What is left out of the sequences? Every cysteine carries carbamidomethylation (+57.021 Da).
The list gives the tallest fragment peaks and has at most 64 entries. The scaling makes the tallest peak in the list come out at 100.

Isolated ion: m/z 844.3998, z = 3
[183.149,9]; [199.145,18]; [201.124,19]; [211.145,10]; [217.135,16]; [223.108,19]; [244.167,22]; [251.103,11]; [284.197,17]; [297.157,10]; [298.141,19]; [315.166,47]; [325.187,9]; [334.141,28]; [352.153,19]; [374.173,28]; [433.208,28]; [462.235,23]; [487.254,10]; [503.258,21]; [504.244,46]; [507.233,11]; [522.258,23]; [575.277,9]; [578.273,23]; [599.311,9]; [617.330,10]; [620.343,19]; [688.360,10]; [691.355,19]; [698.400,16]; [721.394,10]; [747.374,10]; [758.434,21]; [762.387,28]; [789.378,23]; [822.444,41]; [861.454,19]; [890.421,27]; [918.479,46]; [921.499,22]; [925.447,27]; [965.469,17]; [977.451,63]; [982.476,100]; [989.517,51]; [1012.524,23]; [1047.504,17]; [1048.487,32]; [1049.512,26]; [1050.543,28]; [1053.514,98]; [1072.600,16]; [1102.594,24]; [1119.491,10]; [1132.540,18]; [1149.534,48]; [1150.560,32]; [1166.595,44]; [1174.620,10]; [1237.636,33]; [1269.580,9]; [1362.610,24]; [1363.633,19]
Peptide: NSLFFSAQ[+0.9840]PFEITASTNN[+0.9840]EGNLK (prob. 35%); else NSLFFSAQ[+0.9840]PFEITASTN[+0.9840]NEGNLK (prob. 30%); else NSLFFSAQ[+0.9840]PFEITASTNNEGN[+0.9840]LK (prob. 20%)
Positional isomers that this scan does not fully resolve.
Assignments, taking the likeliest candidate: 297.157 is b(3)-H2O, 298.141 is b(3)-NH3, 315.166 is b(3), 462.235 is b(4), 575.277 is y(11)²⁺, 789.378 is y(7), 890.421 is y(8), 977.451 is y(9), 1048.487 is y(10), 1149.534 is y(11), 1269.580 is b(11)

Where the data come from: Taxon: Homo sapiens. Sample conditions: material: depleted plasma; treatment: adalimumab; clinical group: axial spondyloarthritis, responder. The peptides come from proteins digested with trypsin. The peptides were measured on Q Exactive HF.